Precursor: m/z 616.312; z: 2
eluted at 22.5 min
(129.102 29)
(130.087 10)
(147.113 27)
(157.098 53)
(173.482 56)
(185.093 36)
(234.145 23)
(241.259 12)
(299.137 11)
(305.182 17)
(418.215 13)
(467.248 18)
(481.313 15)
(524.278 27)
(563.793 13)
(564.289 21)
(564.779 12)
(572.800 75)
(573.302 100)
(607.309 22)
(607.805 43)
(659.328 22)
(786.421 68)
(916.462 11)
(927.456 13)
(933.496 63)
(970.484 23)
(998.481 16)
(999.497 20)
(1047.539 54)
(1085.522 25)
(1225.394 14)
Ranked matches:
#1 SPNFGRPGNASK: confident, 99%
Modified residues: none | Chemical formula: C52H82N18O17 | Calculated monoisotopic mass: 1230.6105 Da | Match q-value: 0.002 | Source protein: MYH6_7 (MEDL_36678, A0A8S3SV11) | Residues: 603-614 | Species: Mytilus edulis | Precursor neutral mass: 1230.609 Da | Residues whose order the peaks leave open: G5-R6, P7-N9
Identified fragments: 573.302 y6; 572.800 y11 2+; 786.421 y8; 933.496 y9; 1047.539 y10; 157.098 a2; 607.805 precursor-NH3 2+; 185.093 b2; 129.102 y1-H2O; 147.113 y1; 524.278 y10 2+; 1085.522 b11; 970.484 a10; 234.145 y2; 659.328 b6; 607.309 precursor-H2O 2+; 564.289 y11-NH3 2+; 467.248 y9 2+; 305.182 y3; 998.481 b10; 563.793 y11-H2O 2+; 927.456 b9; 916.462 y9-NH3; 299.137 b3; 130.087 y1-NH3

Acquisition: Species: Mytilus edulis. For digestion, trypsin was used. Data were collected on Orbitrap Fusion.